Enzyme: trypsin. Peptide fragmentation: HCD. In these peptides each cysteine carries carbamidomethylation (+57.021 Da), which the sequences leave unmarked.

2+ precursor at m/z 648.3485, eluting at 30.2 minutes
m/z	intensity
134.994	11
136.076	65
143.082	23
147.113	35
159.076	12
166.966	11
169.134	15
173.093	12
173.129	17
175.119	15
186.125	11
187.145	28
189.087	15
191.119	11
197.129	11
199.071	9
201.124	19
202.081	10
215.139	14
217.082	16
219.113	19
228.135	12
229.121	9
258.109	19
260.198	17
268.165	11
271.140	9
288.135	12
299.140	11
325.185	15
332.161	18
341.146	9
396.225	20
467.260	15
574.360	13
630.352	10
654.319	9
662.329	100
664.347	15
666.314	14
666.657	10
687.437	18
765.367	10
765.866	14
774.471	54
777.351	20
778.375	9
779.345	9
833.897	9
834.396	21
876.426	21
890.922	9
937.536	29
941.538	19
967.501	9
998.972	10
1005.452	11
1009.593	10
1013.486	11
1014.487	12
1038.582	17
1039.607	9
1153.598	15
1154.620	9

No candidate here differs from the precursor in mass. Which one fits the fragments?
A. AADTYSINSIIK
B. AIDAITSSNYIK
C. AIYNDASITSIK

Option A: AADTYSINSIIK. Matching b and y ions: 10 for A, 2 for B and 2 for C.

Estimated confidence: 0.99
Peak assignments: 136.076 -> immonium Y; 774.471 -> y7; 147.113 -> y1; 937.536 -> y8; 143.082 -> b2; 258.109 -> b3; 687.437 -> y6; 260.198 -> y2; 1038.582 -> y9; 1153.598 -> y10; 574.360 -> y5; 341.146 -> b4-H2O